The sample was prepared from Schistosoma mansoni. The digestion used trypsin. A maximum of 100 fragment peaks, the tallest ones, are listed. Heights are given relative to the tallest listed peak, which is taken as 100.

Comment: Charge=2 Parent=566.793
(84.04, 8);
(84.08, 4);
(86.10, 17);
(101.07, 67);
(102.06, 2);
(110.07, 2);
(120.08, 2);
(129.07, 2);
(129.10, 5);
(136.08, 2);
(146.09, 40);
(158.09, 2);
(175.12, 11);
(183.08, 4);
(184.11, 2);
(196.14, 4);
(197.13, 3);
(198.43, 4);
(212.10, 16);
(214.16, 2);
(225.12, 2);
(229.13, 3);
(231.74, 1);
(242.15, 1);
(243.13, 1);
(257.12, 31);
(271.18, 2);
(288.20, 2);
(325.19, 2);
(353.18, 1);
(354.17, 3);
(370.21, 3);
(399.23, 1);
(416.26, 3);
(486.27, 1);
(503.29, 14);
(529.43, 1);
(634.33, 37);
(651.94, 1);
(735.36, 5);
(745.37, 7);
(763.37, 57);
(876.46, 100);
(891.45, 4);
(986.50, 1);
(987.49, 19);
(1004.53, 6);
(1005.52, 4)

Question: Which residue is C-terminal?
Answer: Arginine, symbol R.

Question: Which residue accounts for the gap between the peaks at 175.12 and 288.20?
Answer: The match is leucine or isoleucine (L/I): gap 113.08, residue mass 113.08.

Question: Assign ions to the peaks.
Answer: 175.12 -> y1+ +R, 288.20 -> y2+ +I, 416.26 -> y3+ +Q, 503.29 -> y4+ +S, 634.33 -> y5+ +M, 763.37 -> y6+ +E, 876.46 -> y7+ +L, 1004.53 -> y8+ +Q, 129.07 -> b1+ +[Carbamidomethyl]-A, 257.12 -> b2+ +Q, 370.21 -> b3+ +L, 158.09 -> y1-NH3+, 271.18 -> y2-NH3+, 399.23 -> y3-NH3+, 486.27 -> y4-NH3+, 745.37 -> y6-H2O+, 987.49 -> y8-NH3+, 353.18 -> b3-NH3+, 101.07 -> a1+, 229.13 -> a2+, 214.16 -> QL-CO internal, 225.12 -> LE-H2O internal, 242.15 -> QL internal, 243.13 -> LE internal, 84.04 -> Imm-E-H2O, 86.10 -> Imm-L/I, 102.06 -> Imm-E

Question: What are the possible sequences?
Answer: [Carbamidomethyl]-AQLEMSQIR
ID confidence: 0.90

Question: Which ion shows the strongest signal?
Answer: The ion at m/z 876.46 is y7+, corresponding to the last 7 residues (LEMSQIR), charge 1+.